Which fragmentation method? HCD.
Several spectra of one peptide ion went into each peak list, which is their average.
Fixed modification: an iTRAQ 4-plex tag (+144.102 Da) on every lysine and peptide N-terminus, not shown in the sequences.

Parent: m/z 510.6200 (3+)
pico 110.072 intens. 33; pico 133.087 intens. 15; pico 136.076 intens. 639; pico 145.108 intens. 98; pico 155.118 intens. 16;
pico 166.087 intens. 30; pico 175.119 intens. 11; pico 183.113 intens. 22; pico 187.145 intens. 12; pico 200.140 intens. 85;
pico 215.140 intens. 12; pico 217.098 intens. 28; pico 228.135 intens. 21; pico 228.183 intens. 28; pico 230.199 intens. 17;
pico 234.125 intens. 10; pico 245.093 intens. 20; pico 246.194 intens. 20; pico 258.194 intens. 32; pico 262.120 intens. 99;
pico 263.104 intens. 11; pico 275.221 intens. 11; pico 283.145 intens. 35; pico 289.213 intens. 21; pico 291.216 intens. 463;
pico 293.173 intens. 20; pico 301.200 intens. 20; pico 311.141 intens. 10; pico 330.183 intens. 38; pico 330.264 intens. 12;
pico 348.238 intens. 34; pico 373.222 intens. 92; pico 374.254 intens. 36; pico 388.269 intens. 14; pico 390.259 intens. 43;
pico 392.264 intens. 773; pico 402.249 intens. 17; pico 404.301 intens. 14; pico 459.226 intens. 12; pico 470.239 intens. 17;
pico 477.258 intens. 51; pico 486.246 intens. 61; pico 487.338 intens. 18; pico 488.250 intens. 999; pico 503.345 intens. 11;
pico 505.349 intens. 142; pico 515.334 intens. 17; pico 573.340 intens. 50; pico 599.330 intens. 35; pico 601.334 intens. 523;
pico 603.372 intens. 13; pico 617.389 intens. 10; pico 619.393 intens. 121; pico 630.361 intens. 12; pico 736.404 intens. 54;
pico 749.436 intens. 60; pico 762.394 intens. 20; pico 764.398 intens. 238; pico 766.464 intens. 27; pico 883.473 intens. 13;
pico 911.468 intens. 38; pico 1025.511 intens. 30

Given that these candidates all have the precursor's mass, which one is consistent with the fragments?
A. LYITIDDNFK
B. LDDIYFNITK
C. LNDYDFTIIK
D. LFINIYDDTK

LDDIYFNITK, listed as B.

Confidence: 0.99
Identified fragments: {"y1": 291.216, "y2": 392.264, "y3": 505.349, "y4": 619.393, "y5": 766.464, "b1": 258.194, "b2": 373.222, "b3": 488.250, "b4": 601.334, "b5": 764.398, "b6": 911.468, "b7": 1025.511, "y2-18": 374.254, "y3-18": 487.338, "y5-17": 749.436, "b3-18": 470.239, "a1": 230.199, "a4": 573.340, "a5": 736.404, "a6": 883.473, "internal IT-28": 187.145, "internal NI-28": 200.140, "internal IT": 215.140, "internal NI": 228.135, "internal FN-28": 234.125, "internal FN": 262.120, "internal YF-28": 283.145, "internal YF": 311.141, "immonium Y": 136.076, "cleaved tag": 145.108}